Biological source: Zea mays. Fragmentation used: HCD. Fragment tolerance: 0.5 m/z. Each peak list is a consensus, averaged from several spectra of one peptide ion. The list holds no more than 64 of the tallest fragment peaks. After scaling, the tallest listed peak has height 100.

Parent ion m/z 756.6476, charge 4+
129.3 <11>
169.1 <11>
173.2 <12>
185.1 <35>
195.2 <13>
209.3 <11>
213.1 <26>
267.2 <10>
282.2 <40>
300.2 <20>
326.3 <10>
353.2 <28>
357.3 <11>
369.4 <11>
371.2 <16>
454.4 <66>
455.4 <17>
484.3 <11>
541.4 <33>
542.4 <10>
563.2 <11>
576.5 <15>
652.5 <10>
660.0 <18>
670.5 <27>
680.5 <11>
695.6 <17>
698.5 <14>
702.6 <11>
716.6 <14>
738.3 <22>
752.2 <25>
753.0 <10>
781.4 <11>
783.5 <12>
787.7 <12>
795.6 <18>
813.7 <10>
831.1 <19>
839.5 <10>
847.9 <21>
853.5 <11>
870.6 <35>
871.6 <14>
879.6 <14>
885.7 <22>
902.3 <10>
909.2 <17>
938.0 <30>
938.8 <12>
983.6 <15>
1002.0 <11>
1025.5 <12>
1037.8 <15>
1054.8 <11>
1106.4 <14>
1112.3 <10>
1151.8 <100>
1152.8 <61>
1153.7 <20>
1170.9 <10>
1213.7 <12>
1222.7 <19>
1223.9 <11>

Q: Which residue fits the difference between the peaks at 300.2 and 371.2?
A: Taking the difference yields 71.0, in agreement with alanine (A), residue mass 71.0.

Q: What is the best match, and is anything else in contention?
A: DPSAITVEHASNVTIEHAPAISIESPPLK
Match probability: 0.99
Runners-up: nothing close

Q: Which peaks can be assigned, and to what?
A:
185.1  a2
195.2  b2-18
213.1  b2
282.2  b3-18
300.2  b3
353.2  b4-18
357.3  y3
371.2  b4
454.4  y4
455.4  y4+i
484.3  b5
541.4  y5
542.4  y5+i
576.5  y11(2+)
670.5  y6
680.5  y13(2+)
752.2  precursor-18(4+)
783.5  y7
847.9  y24(3+)
870.6  y8
871.6  y8+i
909.2  y26(3+)
983.6  y9
1002.0  y19(2+)
1037.8  y20(2+)
1054.8  y10
1106.4  y21(2+)
1112.3  b22-18(2+)
1151.8  y11
1152.8  y11+i
1170.9  y22(2+)
1222.7  y12
1223.9  y12+i

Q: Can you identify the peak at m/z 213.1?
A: At m/z 213.1: b2, corresponding to the first 2 residues (DP), charge 1+.